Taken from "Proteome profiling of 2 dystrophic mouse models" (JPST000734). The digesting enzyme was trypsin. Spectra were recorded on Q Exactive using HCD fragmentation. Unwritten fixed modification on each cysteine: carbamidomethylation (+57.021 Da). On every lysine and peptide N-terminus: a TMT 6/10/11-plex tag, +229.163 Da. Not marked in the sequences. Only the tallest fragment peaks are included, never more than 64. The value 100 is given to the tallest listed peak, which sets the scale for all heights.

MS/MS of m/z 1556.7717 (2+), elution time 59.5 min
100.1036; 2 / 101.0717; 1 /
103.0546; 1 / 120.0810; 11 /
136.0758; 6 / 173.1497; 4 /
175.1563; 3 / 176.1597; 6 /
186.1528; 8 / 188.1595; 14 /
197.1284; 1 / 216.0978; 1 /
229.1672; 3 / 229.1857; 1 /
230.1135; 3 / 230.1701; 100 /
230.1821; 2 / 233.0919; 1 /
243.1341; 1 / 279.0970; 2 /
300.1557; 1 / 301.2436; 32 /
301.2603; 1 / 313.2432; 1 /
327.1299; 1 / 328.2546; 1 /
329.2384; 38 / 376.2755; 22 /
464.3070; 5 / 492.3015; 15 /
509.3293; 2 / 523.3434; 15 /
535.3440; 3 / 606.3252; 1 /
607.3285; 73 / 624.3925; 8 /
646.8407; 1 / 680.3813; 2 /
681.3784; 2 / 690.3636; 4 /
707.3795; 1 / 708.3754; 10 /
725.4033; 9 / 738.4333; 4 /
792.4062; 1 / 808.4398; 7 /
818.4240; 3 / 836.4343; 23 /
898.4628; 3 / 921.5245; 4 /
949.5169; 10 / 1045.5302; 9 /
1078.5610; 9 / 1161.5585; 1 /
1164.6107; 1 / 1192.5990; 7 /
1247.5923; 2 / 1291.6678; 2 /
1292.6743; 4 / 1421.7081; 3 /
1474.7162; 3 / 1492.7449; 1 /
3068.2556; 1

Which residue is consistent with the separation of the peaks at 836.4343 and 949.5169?
The step is 113.0826; leucine or isoleucine (L/I) has residue mass 113.0841 and matches it.

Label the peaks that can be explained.
230.1701 → whole tag
607.3285 → b3
329.2384 → b1
301.2436 → a1
836.4343 → b5
376.2755 → y1
523.3434 → y2
492.3015 → b2
120.0810 → imm F
708.3754 → b4
949.5169 → b6
1045.5302 → y6
1078.5610 → b7
624.3925 → y3
1192.5990 → b8
808.4398 → a5
136.0758 → imm Y
464.3070 → a2
690.3636 → b4-H2O
738.4333 → y4
921.5245 → a6
1292.6743 → b9 isotope
898.4628 → y5
818.4240 → b5-H2O
230.1135 → internal TQ
1474.7162 → y11
1291.6678 → b9
1247.5923 → y8
680.3813 → a4
279.0970 → internal YD
1164.6107 → a8
300.1557 → internal VEA
243.1341 → internal LE
101.0717 → imm Q
216.0978 → internal NT

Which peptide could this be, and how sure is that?
  VYDTQLENVEAFGGLSDFCNTFK (99%)